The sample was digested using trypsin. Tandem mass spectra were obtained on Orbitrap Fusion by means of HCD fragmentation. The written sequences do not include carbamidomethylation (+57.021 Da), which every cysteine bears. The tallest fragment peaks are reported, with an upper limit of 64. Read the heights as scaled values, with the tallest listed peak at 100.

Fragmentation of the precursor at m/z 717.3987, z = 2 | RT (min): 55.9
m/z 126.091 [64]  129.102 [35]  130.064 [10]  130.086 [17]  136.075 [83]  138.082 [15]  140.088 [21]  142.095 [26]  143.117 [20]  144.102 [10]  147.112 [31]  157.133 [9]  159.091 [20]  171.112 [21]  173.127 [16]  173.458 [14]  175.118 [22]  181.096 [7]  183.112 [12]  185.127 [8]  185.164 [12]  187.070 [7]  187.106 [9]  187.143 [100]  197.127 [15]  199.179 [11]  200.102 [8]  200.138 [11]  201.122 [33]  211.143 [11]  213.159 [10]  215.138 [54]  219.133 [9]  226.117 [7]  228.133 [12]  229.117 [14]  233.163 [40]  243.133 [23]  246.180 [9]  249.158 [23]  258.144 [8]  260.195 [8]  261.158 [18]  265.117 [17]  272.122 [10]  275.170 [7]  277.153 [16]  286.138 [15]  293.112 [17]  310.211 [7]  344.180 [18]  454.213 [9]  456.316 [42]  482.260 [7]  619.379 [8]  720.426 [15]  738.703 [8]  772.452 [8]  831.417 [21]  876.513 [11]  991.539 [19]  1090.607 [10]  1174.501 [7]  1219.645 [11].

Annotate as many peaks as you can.
y1 = 147.112 | y2 = 246.180 | y4 = 456.316 | y5 = 619.379 | y6 = 720.426 | y8 = 876.513 | y9 = 991.539 | y10 = 1090.607 | y11 = 1219.645 | b2 = 215.138 | b3 = 344.180 | y1-H2O = 129.102 | y1-NH3 = 130.086 | b2-H2O = 197.127 | a2 = 187.143 | int(GVT) = 258.144 | int(VDG) = 272.122 | int(PLV) = 310.211 | immonium Y = 136.075

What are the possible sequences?
TIEVDGVTYPLVK
Conf.: confident

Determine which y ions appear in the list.
y1, y2, y4, y5, y6, y8, y9, y10 and y11.